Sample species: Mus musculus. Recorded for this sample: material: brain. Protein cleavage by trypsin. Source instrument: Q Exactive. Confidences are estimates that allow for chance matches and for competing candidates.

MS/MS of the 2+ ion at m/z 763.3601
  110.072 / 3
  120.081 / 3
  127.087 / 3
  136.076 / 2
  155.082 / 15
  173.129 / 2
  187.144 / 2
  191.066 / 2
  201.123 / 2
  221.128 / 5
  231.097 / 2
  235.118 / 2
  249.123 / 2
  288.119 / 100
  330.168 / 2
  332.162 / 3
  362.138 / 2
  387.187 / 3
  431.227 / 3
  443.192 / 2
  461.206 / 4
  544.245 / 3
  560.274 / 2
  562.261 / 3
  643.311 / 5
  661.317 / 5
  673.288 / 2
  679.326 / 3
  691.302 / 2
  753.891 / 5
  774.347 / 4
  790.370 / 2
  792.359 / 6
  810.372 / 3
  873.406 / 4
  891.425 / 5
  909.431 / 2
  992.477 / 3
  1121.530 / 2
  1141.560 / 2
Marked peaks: 191.066 is y2; 288.119 is y3; 387.187 is y4; 249.123 is b2; 679.326 is b6; 810.372 is b7; 909.431 is b8; 332.162 is b3-18; 431.227 is b4-18; 661.317 is b6-18; 792.359 is b7-18; 891.425 is b8-18; 992.477 is b9-18; 221.128 is a2; 127.087 is PG-28 internal; 155.082 is PG internal; 173.129 is TV-28 internal; 201.123 is TV internal; 231.097 is TE internal; 330.168 is VTE internal; 362.138 is TEM internal; 461.206 is VTEM internal; 120.081 is imm F
Proposed sequence: TFTVTEMVTEVPGD (almost certain, 99%)
Chemical formula: C66H104N14O25S; Share of listed intensity explained: 79%; Cleavages seen: 7 of 13; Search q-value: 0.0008; Species: Streptococcus sp.; Measured neutral mass: 1524.706 Da; Termini: one end was not made by the enzyme; Order not fixed by the main ion series: T1-F2, T3-E6, T9-E10, G13-D14